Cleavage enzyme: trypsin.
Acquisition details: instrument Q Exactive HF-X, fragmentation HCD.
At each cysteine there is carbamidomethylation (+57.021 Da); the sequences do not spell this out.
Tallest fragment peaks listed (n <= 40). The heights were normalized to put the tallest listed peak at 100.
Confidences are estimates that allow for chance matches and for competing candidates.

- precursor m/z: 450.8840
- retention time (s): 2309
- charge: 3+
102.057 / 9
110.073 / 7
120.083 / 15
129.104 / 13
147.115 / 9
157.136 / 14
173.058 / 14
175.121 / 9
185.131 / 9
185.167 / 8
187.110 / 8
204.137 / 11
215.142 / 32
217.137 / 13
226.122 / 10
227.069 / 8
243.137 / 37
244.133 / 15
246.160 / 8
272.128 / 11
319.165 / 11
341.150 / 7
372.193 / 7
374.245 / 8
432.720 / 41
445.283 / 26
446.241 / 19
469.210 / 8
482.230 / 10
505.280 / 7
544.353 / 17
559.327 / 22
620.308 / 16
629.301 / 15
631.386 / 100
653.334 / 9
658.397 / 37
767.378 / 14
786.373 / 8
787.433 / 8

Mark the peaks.
147.115 → y1 +K
505.280 → y4 +SDR
620.308 → y5 +D
767.378 → y6 +F
432.720 → y7^2 +P
129.104 → y1-H2O
227.069 → b2-H2O
102.057 → a1
120.083 → immonium F

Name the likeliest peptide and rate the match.
EDELPFDSDRK
Probability correct: 99%

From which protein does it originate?
Cation-translocating P-type ATPase (MX635_01155, A0A2R8A326, Carnobacterium divergens), residues 420 to 430; number of other genes with the same peptide: 1.

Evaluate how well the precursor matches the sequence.
The computed m/z is 450.8773; the error is therefore +15.0 ppm.